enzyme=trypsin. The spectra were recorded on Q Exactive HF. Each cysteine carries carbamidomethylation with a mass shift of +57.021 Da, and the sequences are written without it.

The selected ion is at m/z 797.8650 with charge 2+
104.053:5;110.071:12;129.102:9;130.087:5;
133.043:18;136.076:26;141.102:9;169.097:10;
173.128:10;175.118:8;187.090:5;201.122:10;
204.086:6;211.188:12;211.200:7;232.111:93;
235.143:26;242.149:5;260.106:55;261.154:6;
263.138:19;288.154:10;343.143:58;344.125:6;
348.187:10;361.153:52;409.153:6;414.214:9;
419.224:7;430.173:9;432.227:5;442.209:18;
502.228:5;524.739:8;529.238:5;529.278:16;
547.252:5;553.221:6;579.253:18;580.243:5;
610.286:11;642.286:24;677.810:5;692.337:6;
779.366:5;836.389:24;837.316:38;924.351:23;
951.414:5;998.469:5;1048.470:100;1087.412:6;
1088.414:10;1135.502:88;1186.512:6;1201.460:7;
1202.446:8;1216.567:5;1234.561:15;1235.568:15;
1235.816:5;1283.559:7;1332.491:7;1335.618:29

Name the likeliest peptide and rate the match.
CVTVSPDGSLCASGGK
P(correct): 99%

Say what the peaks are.
y11 1048.470
a2 232.111
y12 1135.502
b3-H2O 343.143
b2 260.106
b3 361.153
y14 1335.618
y9 836.389
a1 133.043
b4-H2O 442.209
y6 579.253
y13 13C 1235.568
y13 1234.561
internal TVS 288.154
internal VT-CO 173.128
y4 348.187
internal VT 201.122
y1-H2O 129.102
y11 2+ 524.739
y5 419.224
y3 261.154
y7 692.337
y13-H2O 1216.567
y10 951.414
y8 779.366
b5-H2O 529.238
b5 547.252
y1-NH3 130.087

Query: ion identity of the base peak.
mz=1048.470; ion=y11; description=the last 11 residues (PDGSLCASGGK), charge 1+

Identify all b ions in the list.
b2, b3 and b5.

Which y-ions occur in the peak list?
y3, y4, y5, y6, y7, y8, y9, y10, y11, y12, y13 and y14.

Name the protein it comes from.
Small ribosomal subunit protein RACK1 (LOC116294139, A0A6P8HXZ7, Actinia tenebrosa), residues 197 to 212.